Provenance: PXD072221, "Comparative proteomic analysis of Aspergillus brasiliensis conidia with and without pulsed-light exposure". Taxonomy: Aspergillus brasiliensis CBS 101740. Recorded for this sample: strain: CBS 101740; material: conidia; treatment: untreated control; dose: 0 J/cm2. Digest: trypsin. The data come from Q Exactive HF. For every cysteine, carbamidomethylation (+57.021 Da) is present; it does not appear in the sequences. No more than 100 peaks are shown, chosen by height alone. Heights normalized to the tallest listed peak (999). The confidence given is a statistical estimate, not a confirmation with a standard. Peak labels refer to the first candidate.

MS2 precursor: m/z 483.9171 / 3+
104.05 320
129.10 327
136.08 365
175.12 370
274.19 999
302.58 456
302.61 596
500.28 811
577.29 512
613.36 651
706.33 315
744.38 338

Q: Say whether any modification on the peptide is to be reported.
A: No, none.

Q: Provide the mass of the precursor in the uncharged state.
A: The m/z less the proton mass (1.00728), all multiplied by 3, is 1448.729 Da.

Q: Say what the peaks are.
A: y1 +R = 175.12, y2 +V = 274.19, y5 +TSD = 577.29, y6 +E = 706.33, b4 = 500.28, b5 +I = 613.36, imm M = 104.05

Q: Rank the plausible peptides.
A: LRTEIMETSDVR
Confidence: 99%